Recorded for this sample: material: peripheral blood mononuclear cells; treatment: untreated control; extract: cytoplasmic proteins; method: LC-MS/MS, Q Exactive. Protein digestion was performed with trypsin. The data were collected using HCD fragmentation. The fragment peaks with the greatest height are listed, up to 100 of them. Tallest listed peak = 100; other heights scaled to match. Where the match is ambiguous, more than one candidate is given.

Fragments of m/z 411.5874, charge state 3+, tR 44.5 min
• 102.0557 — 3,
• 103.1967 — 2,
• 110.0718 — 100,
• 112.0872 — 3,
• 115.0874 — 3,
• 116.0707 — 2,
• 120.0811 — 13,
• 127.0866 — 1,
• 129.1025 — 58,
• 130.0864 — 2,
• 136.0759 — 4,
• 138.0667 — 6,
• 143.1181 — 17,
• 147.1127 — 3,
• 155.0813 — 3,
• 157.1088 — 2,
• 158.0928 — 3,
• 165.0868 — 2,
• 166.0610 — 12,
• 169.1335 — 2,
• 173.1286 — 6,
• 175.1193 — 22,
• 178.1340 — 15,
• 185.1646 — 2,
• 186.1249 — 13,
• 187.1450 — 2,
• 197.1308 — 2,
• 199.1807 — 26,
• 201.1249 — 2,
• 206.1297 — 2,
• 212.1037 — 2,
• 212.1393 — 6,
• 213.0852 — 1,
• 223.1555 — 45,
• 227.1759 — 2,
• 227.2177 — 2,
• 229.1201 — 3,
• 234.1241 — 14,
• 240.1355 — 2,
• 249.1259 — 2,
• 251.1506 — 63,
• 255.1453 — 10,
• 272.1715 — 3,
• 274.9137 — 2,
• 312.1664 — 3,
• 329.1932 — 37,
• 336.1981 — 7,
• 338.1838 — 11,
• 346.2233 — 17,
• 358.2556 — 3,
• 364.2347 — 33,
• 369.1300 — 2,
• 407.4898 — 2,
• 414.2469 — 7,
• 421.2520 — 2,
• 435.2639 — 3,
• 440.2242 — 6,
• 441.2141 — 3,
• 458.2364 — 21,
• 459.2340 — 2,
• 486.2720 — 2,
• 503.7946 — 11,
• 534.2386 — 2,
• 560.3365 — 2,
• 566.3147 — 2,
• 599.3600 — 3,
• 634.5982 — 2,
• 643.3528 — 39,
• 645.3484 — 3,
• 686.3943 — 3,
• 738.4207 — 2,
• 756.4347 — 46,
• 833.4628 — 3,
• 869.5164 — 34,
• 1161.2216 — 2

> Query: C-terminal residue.
R, arginine.

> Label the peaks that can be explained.
* 175.12 = y1 +R
* 272.17 = y2 +P
* 329.19 = y3 +G
* 458.24 = y4 +E
* 643.35 = y6 +GK
* 756.43 = y7 +L
* 869.52 = y8 +L
* 435.26 = y8^2+
* 503.79 = y9^2+ +H
* 336.20 = y9^3+
* 560.34 = y10^2+ +L
* 227.18 = b2 +IL
* 364.23 = b3 +H
* 157.11 = y1-18
* 158.09 = y1-17
* 255.15 = y2-17
* 312.17 = y3-17
* 440.22 = y4-18
* 441.21 = y4-17
* 738.42 = y7-18
* 346.22 = b3-18
* 199.18 = a2
* 127.09 = int GP-28
* 155.08 = int GP
* 186.12 = int GK
* 223.16 = int LH-28
* 251.15 = int LH
* 102.06 = imm E
* 110.07 = imm H
* 112.09 = imm R-17

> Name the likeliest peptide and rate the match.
{"ILHLLGKEGPR": 0.99}